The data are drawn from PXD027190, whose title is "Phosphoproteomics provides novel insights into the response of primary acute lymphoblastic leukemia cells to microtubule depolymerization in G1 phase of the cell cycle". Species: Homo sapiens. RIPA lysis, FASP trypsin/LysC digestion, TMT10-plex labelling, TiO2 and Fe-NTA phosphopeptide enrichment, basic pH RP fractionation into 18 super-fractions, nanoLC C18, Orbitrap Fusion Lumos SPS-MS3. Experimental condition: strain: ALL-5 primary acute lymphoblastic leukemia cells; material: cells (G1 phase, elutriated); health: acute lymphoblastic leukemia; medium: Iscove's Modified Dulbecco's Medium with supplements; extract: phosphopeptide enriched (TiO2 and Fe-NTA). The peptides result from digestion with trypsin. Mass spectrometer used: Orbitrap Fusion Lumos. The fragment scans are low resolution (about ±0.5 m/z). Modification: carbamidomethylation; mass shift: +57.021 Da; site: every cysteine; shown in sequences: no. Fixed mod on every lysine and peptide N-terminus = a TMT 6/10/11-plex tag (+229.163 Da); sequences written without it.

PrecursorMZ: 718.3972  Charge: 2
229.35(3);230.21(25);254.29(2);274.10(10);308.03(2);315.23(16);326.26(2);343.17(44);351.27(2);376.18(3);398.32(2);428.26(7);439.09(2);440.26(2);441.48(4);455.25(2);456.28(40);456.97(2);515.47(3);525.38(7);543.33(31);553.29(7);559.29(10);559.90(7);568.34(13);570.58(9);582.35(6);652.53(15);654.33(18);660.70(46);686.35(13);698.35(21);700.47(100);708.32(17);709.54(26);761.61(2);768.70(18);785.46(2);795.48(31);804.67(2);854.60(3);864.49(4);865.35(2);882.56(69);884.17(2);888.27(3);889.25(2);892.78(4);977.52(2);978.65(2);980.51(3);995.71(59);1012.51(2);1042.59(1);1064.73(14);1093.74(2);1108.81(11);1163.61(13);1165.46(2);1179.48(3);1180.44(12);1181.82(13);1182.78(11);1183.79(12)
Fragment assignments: 274.10 = y2 +VR | 980.51 = y8 | 543.33 = b3 +LIS | 768.70 = b5 +PQ | 570.58 = y5-H3PO4 | 698.35 = y6-H3PO4 | 795.48 = y7-H3PO4 | 525.38 = b3-H2O | 864.49 = b6-H2O | 977.52 = b7-H2O | 1064.73 = b8-H3PO4 | 1163.61 = b9-H3PO4 | 315.23 = a1 | 428.26 = a2 | 515.47 = a3 | 854.60 = a6 | 343.17 = b1 or y3-H3PO4 | 456.28 = b2 or y4-H3PO4 | 882.56 = b6 or y8-H3PO4 | 995.71 = b7 or y9-H3PO4 | 709.54 = p-H2O(2+)
Sequence: LISPQNLS[Phospho]VR
Chance of being right: 99%
Mods: phosphorylation on S8
Chemical formula: C57[13C]4H108N16[15N]O20P
Mass error: -0.0 ppm
Intensity explained: 52%
Bond coverage: 4 of 9
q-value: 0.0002
Protein's organism: Homo sapiens